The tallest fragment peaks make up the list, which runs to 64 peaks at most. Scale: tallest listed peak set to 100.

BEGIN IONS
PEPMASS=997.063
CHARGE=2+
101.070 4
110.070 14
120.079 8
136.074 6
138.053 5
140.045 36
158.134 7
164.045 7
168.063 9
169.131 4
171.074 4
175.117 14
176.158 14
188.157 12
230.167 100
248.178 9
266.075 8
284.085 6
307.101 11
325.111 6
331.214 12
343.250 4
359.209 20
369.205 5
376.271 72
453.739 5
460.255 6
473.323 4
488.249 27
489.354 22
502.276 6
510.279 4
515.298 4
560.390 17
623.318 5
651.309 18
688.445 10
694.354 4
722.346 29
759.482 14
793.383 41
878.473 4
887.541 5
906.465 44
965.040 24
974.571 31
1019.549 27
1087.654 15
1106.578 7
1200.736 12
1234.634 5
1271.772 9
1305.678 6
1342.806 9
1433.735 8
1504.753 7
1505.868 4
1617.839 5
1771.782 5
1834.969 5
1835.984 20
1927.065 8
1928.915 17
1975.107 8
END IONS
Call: [TMT6plex]-EEYAALISQAQAIK[TMT6plex]
Confidence in the match: 0.99
Modified residues: a TMT 6/10/11-plex tag on the N-terminus and a TMT 6/10/11-plex tag on K14; Elemental formula: C84[13C]8H151N19[15N]2O27; Theoretical neutral mass: 1992.1297 Da; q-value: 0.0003; Taxon: Nematostella vectensis; Order taken from the database: none
Matched peaks: 230.167 whole tag, 376.271 y1, 906.465 b6, 793.383 b5, 974.571 y7, 722.346 b4, 488.249 b2, 1019.549 b7, 489.354 y2, 359.209 b1, 651.309 b3, 560.390 y3, 1087.654 y8, 759.482 y5, 331.214 a1, 1200.736 y9, 688.445 y4, 1271.772 y10, 1342.806 y11, 1433.735 b11, 1504.753 b12, 1106.578 b8, 1305.678 b10, 136.074 imm(Y), 460.255 a2, 623.318 a3, 887.541 y6, 1617.839 b13, 1234.634 b9, 878.473 a6, 101.070 imm(Q), 694.354 a4, 1505.868 y12

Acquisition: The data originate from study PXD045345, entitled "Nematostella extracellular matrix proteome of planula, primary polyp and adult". The analysed material came from Nematostella vectensis. Recorded for this sample: material: decellularized mesoglea (extracellular matrix). Digestion of the proteins employed trypsin. The instrument was Q Exactive.